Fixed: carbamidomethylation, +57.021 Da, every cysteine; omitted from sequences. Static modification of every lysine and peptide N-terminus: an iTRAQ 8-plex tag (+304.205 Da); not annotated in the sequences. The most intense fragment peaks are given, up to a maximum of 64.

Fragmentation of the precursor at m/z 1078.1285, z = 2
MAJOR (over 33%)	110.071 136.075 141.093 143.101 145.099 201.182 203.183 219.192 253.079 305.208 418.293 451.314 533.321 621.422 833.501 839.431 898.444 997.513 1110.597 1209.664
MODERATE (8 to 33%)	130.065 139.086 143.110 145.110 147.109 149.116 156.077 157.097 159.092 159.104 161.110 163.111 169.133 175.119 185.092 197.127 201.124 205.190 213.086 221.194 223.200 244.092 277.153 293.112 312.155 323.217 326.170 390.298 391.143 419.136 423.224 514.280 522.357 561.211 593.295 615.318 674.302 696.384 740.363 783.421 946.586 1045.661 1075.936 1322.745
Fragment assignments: 451.314 -> y1, 522.357 -> y2, 621.422 -> y3, 833.501 -> y5, 946.586 -> y6, 1045.661 -> y7, 418.293 -> b1, 533.321 -> b2, 696.384 -> b3, 783.421 -> b4, 898.444 -> b5, 997.513 -> b6, 1110.597 -> b7, 1209.664 -> b8, 1322.745 -> b9, 390.298 -> a1, 185.092 -> internal-PD-CO, 213.086 -> internal-PD, 312.155 -> internal-PDV, 326.170 -> internal-IPD, 136.075 -> imm(Y)
Proposed sequence: IDYSDVIVIPDVAK
ID confidence: 0.99
PTMs: only the fixed ones
Formula: C85[13C]14H163N21[15N]2O29
Calculated mass: 2154.2397 Da
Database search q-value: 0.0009
Order taken from the database: P10-D11

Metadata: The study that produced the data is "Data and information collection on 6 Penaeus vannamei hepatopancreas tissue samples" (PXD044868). The sample comes from Penaeus vannamei. Proteolytic enzyme: trypsin. Instrument of acquisition: Q Exactive HF.